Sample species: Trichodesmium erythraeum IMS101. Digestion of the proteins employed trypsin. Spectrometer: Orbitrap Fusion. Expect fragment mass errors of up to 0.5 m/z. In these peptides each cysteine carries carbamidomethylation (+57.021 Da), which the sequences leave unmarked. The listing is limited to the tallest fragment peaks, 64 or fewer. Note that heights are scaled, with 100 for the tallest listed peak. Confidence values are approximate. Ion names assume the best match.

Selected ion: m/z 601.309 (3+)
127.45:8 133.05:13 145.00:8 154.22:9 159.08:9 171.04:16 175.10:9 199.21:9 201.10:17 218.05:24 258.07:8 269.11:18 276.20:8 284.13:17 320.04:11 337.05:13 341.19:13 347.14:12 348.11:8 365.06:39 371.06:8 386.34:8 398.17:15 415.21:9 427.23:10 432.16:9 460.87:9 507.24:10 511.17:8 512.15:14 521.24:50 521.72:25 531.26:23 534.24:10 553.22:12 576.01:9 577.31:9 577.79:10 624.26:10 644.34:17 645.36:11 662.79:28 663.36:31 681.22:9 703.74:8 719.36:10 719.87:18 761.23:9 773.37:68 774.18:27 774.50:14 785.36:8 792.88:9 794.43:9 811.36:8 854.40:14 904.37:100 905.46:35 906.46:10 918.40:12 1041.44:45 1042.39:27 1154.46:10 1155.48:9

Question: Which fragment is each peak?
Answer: 175.10 -> y1 +R; 432.16 -> y3 +QE; 531.26 -> y4 +V; 644.34 -> y5 +I; 773.37 -> y6 +E; 904.37 -> y7 +M; 1041.44 -> y8 +H; 521.24 -> y8^2; 1154.46 -> y9 +L; 577.79 -> y9^2; 662.79 -> y11^2 +GL; 719.87 -> y12^2 +L; 792.88 -> y13^2 +F; 218.05 -> b2 +CG; 365.06 -> b3 +F; 133.05 -> a1; 337.05 -> a3; 507.24 -> a5; 774.18 -> y6+i; 905.46 -> y7+i; 1042.39 -> y8+i; 1155.48 -> y9+i

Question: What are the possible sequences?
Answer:
1. CGFLGLLHMEIVQER | very strong, 99%